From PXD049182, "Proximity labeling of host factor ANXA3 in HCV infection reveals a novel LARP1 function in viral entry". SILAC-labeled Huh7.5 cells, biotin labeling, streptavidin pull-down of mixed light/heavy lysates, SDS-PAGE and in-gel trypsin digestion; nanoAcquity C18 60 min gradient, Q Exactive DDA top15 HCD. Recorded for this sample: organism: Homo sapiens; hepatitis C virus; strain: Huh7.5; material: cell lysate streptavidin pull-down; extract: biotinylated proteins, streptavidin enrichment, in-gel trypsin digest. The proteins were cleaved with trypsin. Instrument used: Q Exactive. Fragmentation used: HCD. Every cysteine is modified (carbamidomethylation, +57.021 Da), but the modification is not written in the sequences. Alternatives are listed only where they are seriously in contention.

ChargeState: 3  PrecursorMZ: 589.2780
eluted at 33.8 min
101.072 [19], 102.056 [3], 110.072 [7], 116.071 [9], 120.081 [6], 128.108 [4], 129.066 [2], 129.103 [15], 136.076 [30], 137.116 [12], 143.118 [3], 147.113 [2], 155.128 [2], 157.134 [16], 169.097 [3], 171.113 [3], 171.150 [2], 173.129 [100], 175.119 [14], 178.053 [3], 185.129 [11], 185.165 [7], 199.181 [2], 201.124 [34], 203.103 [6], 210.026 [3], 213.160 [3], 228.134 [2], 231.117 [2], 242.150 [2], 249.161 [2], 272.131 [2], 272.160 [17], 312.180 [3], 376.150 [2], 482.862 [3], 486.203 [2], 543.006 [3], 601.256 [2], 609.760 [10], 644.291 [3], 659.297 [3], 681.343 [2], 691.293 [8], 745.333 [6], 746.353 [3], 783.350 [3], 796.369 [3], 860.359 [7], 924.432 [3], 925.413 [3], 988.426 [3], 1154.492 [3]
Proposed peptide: TVAIYSE[Methyl]QDTGQM[Oxidation]HR
Estimated probability: 0.85
Alternative assignments: another sequence or form (confidence 0.15)
Modified residues: methylation on E7 and oxidation on M13
Chemical formula: C73H116N22O27S
Monoisotopic mass: 1764.8101 Da
Mass error: +1.2 ppm
Backbone bonds with an ion: 10 of 14
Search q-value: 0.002
Protein match: Pyruvate carboxylase, mitochondrial (PC, P11498)
Position in protein: 63-77
Measured neutral mass: 1764.812 Da
Peak assignments: [(101.072, "Q immonium"), (110.072, "H immonium"), (136.076, "Y immonium"), (143.118, "int. VA-CO"), (157.134, "int. AI-CO"), (171.113, "int. VA"), (173.129, "a2"), (175.119, "y1"), (185.129, "int. AI"), (201.124, "b2"), (272.160, "b3"), (312.180, "y2"), (486.203, "y8-NH3 2+"), (601.256, "y10-NH3 2+"), (609.760, "y10 2+"), (644.291, "y5"), (659.297, "y11-CH4SO 2+"), (681.343, "y6-CH4SO"), (691.293, "y11 2+"), (745.333, "y6"), (783.350, "y13 2+"), (796.369, "b14 2+"), (860.359, "y7"), (924.432, "y8-CH4SO"), (988.426, "y8")]